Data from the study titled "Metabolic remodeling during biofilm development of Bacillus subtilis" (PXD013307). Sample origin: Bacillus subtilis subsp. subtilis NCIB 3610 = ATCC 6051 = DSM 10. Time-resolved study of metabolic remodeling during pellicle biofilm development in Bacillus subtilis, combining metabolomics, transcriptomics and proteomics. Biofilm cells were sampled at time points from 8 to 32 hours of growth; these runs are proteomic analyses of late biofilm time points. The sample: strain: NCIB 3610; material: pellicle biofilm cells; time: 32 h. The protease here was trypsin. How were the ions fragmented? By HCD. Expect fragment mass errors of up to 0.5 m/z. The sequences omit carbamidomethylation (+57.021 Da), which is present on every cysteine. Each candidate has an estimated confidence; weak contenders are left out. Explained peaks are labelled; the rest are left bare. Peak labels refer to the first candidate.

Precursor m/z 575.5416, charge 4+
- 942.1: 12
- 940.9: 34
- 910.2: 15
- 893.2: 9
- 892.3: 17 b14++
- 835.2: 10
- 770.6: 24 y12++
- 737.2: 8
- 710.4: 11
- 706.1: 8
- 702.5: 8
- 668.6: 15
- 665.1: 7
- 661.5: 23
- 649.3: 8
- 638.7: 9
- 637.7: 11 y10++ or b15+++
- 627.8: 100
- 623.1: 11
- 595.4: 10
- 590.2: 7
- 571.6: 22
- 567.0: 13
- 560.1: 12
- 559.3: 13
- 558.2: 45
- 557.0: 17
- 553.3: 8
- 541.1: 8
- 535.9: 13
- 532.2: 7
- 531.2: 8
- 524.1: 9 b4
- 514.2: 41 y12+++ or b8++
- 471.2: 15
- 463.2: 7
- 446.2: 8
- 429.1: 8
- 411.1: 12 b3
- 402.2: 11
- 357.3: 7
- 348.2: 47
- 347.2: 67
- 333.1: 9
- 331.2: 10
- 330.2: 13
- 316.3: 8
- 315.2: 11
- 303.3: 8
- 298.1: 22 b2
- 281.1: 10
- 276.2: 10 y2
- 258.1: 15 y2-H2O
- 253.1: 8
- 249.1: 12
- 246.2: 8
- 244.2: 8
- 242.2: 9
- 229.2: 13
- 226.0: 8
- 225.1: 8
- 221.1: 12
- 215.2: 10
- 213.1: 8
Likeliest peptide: CHLLVHHEAVDRWEQLEK
Confidence: confident
Mods: only the fixed ones
Elemental formula: C101H155N31O29S
Mass error: +2.0 ppm
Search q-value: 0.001
Neutral mass: 2298.137 Da
Residues whose order the peaks leave open: C1-H2, V5-H6, H7-E14, Q15-L16, E17-K18